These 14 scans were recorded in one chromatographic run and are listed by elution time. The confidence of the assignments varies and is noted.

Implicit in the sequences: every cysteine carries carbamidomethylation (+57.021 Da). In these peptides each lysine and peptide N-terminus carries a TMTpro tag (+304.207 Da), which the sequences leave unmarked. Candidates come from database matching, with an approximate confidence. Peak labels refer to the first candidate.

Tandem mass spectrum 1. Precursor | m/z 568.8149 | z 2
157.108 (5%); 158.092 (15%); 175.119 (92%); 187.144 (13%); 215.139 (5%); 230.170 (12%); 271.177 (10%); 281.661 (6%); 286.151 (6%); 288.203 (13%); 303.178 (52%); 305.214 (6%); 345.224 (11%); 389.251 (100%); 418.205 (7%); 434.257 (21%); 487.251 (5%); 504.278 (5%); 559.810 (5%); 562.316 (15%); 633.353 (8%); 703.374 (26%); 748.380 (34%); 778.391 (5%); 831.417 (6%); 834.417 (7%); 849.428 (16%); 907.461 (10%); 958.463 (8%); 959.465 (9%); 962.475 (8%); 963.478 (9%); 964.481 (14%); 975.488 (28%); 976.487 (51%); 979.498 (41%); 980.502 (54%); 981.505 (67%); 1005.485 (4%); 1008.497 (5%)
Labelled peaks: y1 = 175.12, y2 = 288.20, y3 = 389.25, y4 = 504.28, y6 = 703.37, b1 = 434.26, b2 = 562.32, b3 = 633.35, b4 = 748.38, b5 = 849.43, y1-H2O = 157.11, y1-NH3 = 158.09, y2-NH3 = 271.18, y4-NH3 = 487.25, b5-H2O = 831.42, p-H2O++ = 559.81, int TI-CO = 187.14, int TI = 215.14, whole tag = 305.21
Best hit: EQADTIR
Confidence: confident
Other possibilities: -
Calculated monoisotopic mass: 1135.6158 Da; Backbone bonds with an ion: 6 of 6; Source protein: DnaJ homolog subfamily C member 27 (Dnajc27, Q6IML7); Location: 204-210

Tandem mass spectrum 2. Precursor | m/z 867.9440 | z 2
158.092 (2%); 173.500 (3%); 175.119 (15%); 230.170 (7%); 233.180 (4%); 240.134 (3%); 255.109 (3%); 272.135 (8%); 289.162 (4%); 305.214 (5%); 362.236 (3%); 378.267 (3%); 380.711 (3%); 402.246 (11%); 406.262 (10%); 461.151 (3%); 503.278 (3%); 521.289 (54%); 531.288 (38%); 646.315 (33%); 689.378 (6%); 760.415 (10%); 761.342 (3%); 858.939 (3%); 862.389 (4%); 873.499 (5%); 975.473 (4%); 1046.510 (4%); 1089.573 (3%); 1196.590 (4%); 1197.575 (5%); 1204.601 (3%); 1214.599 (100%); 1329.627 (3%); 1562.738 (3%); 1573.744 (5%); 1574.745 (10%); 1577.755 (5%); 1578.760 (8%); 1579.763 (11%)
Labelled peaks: y1 = 175.12, y2 = 289.16, y3 = 402.25, y4 = 531.29, y5 = 646.32, y6 = 761.34, y7 = 862.39, y8 = 975.47, y9 = 1046.51, y11 = 1214.60, y12 = 1329.63, b1 = 406.26, b2 = 521.29, b4 = 689.38, b5 = 760.42, b6 = 873.50, b8 = 1089.57, b9 = 1204.60, y1-NH3 = 158.09, y2-NH3 = 272.14, y11-H2O = 1196.59, y11-NH3 = 1197.58, b2-H2O = 503.28, a1 = 378.27, p-H2O++ = 858.94, int PAA = 240.13, int TDDE = 461.15, whole tag = 305.21
Best hit: TDPAALTDDEINR
Confidence: confident
Other possibilities: -
Calculated monoisotopic mass: 1733.8756 Da; Backbone bonds with an ion: 11 of 12

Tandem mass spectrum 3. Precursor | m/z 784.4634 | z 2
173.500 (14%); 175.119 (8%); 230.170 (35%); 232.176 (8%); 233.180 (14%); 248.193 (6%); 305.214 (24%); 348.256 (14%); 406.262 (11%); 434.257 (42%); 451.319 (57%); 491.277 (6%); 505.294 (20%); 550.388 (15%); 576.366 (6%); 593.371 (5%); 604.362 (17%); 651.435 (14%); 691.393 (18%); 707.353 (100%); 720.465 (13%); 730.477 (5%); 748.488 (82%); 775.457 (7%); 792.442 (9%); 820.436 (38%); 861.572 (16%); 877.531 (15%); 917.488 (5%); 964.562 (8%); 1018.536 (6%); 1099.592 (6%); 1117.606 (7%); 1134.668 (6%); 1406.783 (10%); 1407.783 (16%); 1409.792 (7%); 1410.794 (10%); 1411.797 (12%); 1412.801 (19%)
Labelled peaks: y1 = 451.32, y3 = 651.44, y5 = 877.53, y6 = 964.56, y8 = 1134.67, b1 = 434.26, b2 = 505.29, b3 = 604.36, b4 = 691.39, b6 = 917.49, b8 = 1117.61, b8-H2O = 1099.59, a1 = 406.26, a3 = 576.37, p-H2O++ = 775.46, whole tag = 305.21
Best hit: EAVSPESLK
Confidence: tentative
Other possibilities: EAVSEPSLK - tentative

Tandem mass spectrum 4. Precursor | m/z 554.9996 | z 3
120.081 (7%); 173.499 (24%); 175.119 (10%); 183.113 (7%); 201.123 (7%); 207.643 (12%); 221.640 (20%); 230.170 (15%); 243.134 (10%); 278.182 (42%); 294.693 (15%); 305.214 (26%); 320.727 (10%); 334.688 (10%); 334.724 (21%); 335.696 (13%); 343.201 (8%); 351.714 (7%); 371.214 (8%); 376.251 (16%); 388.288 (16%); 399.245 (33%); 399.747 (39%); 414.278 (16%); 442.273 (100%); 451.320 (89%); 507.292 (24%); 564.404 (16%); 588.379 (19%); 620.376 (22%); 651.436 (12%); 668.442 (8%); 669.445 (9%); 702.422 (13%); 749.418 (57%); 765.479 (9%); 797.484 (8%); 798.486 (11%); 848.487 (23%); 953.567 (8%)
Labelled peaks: y1 = 451.32, y2 = 588.38, y2++ = 294.69, y3 = 702.42, y3++ = 351.71, b1 = 376.25, b2 = 507.29, b3 = 620.38, b4 = 749.42, b5 = 848.49, y3-NH3++ = 343.20, y4-NH3 = 798.49, y4-NH3++ = 399.75, int IE = 243.13, whole tag = 305.21
Best hit: AMIEVINHK
Confidence: confident
Other possibilities: -
Calculated monoisotopic mass: 1661.9784 Da; Backbone bonds with an ion: 8 of 8; Source protein: Tripeptidyl-peptidase 2 (Tpp2, Q64560); Location: 313-321
Probable second peptide in the scan: HLLEVNSLK, charge 3, m/z 554.35; its peaks: y2 = 564.40, y3 = 651.44, b3 = 668.44, y4 = 765.48, b4 = 797.48

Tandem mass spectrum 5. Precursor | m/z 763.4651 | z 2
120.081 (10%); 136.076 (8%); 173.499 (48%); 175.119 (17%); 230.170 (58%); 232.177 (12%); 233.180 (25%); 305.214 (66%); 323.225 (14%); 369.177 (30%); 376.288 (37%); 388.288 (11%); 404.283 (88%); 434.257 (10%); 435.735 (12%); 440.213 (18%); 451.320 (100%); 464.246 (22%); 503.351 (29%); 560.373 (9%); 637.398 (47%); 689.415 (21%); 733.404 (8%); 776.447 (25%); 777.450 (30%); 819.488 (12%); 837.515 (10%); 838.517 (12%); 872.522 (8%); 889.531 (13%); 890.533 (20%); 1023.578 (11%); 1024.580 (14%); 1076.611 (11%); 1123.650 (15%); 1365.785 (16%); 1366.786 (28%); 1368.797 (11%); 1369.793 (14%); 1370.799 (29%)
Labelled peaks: y1 = 451.32, y2 = 637.40, y4 = 837.52, y6 = 1023.58, b1 = 404.28, b2 = 503.35, b3 = 560.37, b4 = 689.42, b5 = 776.45, b6 = 889.53, a1 = 376.29, whole tag = 305.21, y6 isotope = 1024.58
Best hit: VVGESIWK
Confidence: confident
Other possibilities: -
Calculated monoisotopic mass: 1524.9161 Da; Backbone bonds with an ion: 7 of 7; Source protein: Sortilin-related receptor (Sorl1, P0DSP1); Location: 1594-1601

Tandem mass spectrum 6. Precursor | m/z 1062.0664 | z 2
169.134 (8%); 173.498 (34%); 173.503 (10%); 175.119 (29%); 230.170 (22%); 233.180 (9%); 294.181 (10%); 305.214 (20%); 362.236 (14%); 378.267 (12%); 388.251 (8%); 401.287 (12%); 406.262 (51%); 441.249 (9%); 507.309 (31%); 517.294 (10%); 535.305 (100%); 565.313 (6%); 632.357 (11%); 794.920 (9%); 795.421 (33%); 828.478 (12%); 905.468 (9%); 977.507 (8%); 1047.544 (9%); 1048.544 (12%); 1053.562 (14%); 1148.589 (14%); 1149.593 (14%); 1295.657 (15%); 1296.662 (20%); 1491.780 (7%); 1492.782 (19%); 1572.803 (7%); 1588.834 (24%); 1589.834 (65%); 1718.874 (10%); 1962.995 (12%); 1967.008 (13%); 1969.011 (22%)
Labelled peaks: y1 = 175.12, y3 = 401.29, y8 = 905.47, y10 = 1047.54, y11 = 1148.59, y12 = 1295.66, y14 = 1491.78, y15 = 1588.83, y15++ = 794.92, b1 = 406.26, b2 = 535.31, b3 = 632.36, b5 = 828.48, b2-H2O = 517.29, a1 = 378.27, a2 = 507.31, p-NH3++ = 1053.56, int PPV = 294.18, int PPVF = 441.25, whole tag = 305.21, y11 isotope = 1149.59, y12 isotope = 1296.66
Best hit: TEPPVFTAASSNSELIR
Confidence: confident
Other possibilities: -
Calculated monoisotopic mass: 2122.1231 Da; Backbone bonds with an ion: 9 of 16; Source protein: Deubiquitinating protein VCPIP1 (Vcpip1, Q8CF97); Location: 1066-1082

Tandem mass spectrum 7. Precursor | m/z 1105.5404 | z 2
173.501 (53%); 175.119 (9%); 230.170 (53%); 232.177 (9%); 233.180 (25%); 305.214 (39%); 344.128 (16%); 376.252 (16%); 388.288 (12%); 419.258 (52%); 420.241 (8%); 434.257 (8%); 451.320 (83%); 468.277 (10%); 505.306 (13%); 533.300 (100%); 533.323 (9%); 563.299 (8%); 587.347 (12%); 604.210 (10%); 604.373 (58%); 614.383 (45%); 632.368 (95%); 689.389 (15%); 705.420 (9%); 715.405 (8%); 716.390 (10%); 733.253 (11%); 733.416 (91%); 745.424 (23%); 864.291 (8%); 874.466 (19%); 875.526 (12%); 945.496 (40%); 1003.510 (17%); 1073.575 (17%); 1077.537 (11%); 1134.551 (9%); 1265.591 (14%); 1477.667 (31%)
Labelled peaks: y1 = 451.32, y2 = 614.38, y3 = 745.42, y4 = 874.47, y5 = 1003.51, y6 = 1134.55, y7 = 1265.59, y9 = 1477.67, b1 = 419.26, b2 = 533.30, b3 = 632.37, b4 = 733.42, b6 = 945.50, b4-H2O = 715.41, b4-NH3 = 716.39, a2 = 505.31, a3 = 604.37, a4 = 705.42, int PDM = 344.13, int PDMME = 604.21, int PDMMEE = 733.25, whole tag = 305.21
Best hit: NNVTPDMMEEMYK
Confidence: confident
Other possibilities: -
Calculated monoisotopic mass: 2209.0714 Da; Backbone bonds with an ion: 11 of 12

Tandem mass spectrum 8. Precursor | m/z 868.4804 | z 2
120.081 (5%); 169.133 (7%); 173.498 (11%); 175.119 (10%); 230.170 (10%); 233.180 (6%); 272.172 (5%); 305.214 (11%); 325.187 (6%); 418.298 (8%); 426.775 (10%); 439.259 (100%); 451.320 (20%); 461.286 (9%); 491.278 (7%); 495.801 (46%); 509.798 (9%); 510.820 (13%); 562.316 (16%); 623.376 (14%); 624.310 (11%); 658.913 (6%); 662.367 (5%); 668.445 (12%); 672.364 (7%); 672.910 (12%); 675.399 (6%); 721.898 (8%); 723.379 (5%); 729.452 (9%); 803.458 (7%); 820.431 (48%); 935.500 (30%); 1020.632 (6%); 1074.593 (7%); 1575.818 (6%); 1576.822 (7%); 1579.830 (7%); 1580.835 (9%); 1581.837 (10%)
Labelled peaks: y1 = 175.12, y2 = 272.17, y6 = 668.45, y9 = 1074.59, b1 = 418.30, b3 = 662.37, whole tag = 305.21
Best hit: LEDYQDAVIIPR
Confidence: fairly confident
Other possibilities: -
Calculated monoisotopic mass: 1734.9477 Da; Backbone bonds with an ion: 5 of 11; Source protein: Endoribonuclease Dicer (Dicer1, A6JER2); Location: 924-935

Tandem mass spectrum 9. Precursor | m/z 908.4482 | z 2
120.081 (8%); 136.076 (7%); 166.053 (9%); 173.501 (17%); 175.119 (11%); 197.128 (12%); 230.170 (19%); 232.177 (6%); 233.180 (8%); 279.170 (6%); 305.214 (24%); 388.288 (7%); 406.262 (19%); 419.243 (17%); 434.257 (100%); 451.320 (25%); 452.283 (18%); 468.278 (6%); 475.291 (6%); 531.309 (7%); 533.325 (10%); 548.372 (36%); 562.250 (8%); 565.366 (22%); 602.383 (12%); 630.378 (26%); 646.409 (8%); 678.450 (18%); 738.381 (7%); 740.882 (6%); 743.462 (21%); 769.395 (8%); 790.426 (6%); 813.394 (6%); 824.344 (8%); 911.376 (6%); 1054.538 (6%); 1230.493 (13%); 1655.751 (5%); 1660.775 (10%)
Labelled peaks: y1 = 175.12, y3 = 419.24, b1 = 468.28, b4 = 813.39, b6 = 1054.54, immonium Y = 136.08, whole tag = 305.21
Best hit: YESELQMPDIMR
Confidence: fairly confident
Other possibilities: -
Calculated monoisotopic mass: 1814.8867 Da; Backbone bonds with an ion: 5 of 11; Source protein: N-alpha-acetyltransferase 30 (Naa30, D3ZWS6); Location: 229-240

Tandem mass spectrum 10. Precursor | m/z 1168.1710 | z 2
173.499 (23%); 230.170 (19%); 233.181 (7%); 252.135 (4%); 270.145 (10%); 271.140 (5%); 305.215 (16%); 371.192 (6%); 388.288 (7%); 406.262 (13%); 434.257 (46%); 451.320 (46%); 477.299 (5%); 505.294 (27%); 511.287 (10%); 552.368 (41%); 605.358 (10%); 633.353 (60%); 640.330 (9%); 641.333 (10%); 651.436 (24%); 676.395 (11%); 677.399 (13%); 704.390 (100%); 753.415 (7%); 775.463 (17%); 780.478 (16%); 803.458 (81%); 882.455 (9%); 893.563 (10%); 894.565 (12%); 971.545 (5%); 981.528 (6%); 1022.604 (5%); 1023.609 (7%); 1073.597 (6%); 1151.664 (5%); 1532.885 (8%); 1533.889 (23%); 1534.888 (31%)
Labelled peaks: y1 = 451.32, y2 = 552.37, y3 = 651.44, y4 = 780.48, y5 = 893.56, y6 = 1022.60, y11 = 1532.89, b1 = 434.26, b2 = 505.29, b3 = 633.35, b4 = 704.39, b5 = 803.46, b7 = 971.55, a1 = 406.26, a2 = 477.30, a3 = 605.36, a4 = 676.40, a5 = 775.46, int PAT-H2O = 252.14, int PAT = 270.15, int AQA = 271.14, int LQE = 371.19, int PATLQ = 511.29, int PATLQE = 640.33, whole tag = 305.22, y5 isotope = 894.57
Best hit: EAQAVPATLQELEVTK
Confidence: confident
Other possibilities: -
Calculated monoisotopic mass: 2334.3292 Da; Backbone bonds with an ion: 12 of 15

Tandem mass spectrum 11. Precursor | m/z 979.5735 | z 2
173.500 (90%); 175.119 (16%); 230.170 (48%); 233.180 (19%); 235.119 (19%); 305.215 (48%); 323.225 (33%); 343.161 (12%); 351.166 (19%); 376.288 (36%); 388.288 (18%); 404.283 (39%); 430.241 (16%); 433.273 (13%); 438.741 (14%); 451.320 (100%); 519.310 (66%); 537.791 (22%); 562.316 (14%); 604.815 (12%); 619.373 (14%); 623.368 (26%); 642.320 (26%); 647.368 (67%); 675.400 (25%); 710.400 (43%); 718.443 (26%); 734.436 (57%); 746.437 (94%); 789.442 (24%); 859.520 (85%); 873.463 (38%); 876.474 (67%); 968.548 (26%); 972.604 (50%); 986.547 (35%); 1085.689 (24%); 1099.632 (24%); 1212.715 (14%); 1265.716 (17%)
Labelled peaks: y1 = 451.32, y3 = 623.37, y4 = 710.40, y5 = 873.46, y6 = 986.55, y7 = 1099.63, y8 = 1212.72, b1 = 404.28, b2 = 519.31, b3 = 647.37, b4 = 746.44, b5 = 859.52, b6 = 972.60, b7 = 1085.69, a1 = 376.29, a3 = 619.37, a4 = 718.44, int DQV = 343.16, whole tag = 305.22
Best hit: VDQVIILYSGDK
Confidence: confident
Other possibilities: -
Calculated monoisotopic mass: 1957.1381 Da; Backbone bonds with an ion: 10 of 11; Source protein: Coxsackievirus and adenovirus receptor homolog (Cxadr, Q9R066); Location: 67-78

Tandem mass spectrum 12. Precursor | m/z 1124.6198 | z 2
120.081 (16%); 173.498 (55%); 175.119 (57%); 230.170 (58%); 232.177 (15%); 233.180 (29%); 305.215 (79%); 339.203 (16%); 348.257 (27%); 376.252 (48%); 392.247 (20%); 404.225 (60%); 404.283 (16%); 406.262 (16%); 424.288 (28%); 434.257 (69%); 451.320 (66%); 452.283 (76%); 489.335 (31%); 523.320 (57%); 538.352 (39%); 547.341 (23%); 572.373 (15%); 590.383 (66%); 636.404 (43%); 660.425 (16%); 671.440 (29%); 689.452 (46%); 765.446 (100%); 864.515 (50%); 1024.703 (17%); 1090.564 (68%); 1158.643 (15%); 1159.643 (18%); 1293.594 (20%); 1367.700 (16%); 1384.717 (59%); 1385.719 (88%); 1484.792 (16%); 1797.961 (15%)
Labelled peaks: y1 = 175.12, y4 = 404.23, y14 = 1384.72, b1 = 452.28, b2 = 523.32, b3 = 636.40, b4 = 765.45, b5 = 864.52, y14-NH3 = 1367.70, a1 = 424.29, immonium F = 120.08, whole tag = 305.22, y14 isotope = 1385.72
Best hit: FALEVPGLQSVVANDASAR
Confidence: fairly confident
Other possibilities: -
Calculated monoisotopic mass: 2247.2184 Da; Backbone bonds with an ion: 7 of 18; Source protein: tRNA (guanine(26)-N(2))-dimethyltransferase (Trmt1, A0A140UHW6); Location: 169-187

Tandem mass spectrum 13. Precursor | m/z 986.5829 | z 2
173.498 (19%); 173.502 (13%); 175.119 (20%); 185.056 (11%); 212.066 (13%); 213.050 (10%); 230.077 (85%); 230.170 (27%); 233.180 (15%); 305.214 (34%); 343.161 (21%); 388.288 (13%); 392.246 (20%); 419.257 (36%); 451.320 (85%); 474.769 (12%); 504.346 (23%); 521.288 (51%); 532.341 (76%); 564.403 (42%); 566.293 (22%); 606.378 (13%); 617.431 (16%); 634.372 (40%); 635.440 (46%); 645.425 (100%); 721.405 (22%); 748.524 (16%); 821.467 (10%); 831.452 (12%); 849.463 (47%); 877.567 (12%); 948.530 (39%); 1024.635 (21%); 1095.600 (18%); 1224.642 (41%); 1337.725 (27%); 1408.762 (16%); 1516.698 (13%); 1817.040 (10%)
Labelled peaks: y1 = 451.32, y2 = 564.40, y3 = 635.44, y4 = 748.52, y5 = 877.57, y6 = 1024.64, b1 = 392.25, b2 = 521.29, b3 = 634.37, b4 = 721.41, b5 = 849.46, b6 = 948.53, b7 = 1095.60, b8 = 1224.64, b9 = 1337.73, b10 = 1408.76, y3-H2O = 617.43, b5-H2O = 831.45, a3 = 606.38, a5 = 821.47, whole tag = 305.21
Best hit: SEISQVFEIALK
Confidence: confident
Other possibilities: -
Calculated monoisotopic mass: 1971.1538 Da; Backbone bonds with an ion: 11 of 11; Source protein: Double-stranded RNA-binding protein Staufen homolog 1 (Stau1, Q66HP4); Location: 161-172

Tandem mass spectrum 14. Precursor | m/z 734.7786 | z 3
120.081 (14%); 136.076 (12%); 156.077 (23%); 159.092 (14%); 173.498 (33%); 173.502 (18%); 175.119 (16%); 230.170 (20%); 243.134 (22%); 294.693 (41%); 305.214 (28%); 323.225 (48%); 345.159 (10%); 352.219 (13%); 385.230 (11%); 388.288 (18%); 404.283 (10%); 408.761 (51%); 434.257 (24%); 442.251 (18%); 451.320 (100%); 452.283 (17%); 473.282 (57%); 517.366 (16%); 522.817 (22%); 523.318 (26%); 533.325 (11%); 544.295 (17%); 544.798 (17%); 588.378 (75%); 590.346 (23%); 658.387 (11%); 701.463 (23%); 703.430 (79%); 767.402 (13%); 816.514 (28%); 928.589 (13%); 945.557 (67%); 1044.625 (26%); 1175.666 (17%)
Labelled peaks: y1 = 451.32, y2 = 588.38, y2++ = 294.69, y3 = 701.46, y5 = 928.59, b1 = 434.26, b2 = 533.33, b3 = 590.35, b4 = 703.43, b5 = 816.51, b6 = 945.56, b7 = 1044.63, b8 = 1175.67, int LE = 243.13, int MVN = 345.16, whole tag = 305.21
Best hit: EVGLLEVMVNLLHK
Confidence: confident
Other possibilities: -
Calculated monoisotopic mass: 2201.3103 Da; Backbone bonds with an ion: 12 of 13

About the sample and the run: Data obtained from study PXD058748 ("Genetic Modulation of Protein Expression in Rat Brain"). The sample is from Rattus norvegicus. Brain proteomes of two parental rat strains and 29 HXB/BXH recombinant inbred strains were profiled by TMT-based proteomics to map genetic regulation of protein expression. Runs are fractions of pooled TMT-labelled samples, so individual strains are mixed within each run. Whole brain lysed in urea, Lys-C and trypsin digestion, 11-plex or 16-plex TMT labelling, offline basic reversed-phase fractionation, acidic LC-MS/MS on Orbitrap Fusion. Conditions of this sample: material: whole brain. The sample was digested using trypsin. Fragmentation: HCD; instrument: Orbitrap Fusion.